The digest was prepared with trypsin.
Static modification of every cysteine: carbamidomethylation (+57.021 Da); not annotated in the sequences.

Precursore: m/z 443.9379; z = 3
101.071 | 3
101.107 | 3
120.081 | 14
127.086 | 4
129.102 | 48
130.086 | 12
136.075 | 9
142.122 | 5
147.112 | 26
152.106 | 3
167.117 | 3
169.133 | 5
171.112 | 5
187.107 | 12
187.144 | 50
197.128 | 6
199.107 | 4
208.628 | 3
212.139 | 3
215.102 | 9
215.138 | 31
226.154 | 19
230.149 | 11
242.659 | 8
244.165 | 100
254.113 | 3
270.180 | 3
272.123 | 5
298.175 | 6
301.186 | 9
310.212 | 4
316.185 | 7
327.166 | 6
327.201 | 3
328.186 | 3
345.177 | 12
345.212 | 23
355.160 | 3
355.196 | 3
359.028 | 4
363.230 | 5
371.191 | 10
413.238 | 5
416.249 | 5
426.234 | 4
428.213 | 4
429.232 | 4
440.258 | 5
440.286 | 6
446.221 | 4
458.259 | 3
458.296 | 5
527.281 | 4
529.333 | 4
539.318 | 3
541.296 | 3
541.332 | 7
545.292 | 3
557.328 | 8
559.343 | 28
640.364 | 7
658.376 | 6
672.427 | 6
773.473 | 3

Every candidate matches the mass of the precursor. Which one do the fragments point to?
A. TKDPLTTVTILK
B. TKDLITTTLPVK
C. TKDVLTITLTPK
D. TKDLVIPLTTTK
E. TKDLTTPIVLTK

Answer: C
Number of matched b and y ions: 4 for A, 4 for B, 11 for C, 6 for D and 4 for E.

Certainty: almost certain, 99%
Peak labels: y1 147.112, y2 244.165, y3 345.212, y4 458.296, y5 559.343, y6 672.427, y7 773.473, b2 230.149, b3 345.177, b5 557.328, b6 658.376, y1-H2O 129.102, y1-NH3 130.086, y2-H2O 226.154, y3-H2O 327.201, y3-NH3 328.186, y4-H2O 440.286, y5-H2O 541.332, b2-H2O 212.139, b3-H2O 327.166, b4-H2O 426.234, b5-H2O 539.318, b6-H2O 640.364, a5 529.333, int. TP-CO 171.112, int. DV-CO 187.107, int. LT-CO 187.144, int. LT-H2O 197.128, int. TP 199.107, int. DV 215.102, int. LT 215.138, int. TIT-H2O 298.175, int. TIT 316.185, int. TLTP 413.238, int. DVLT 429.232, imm. K 101.107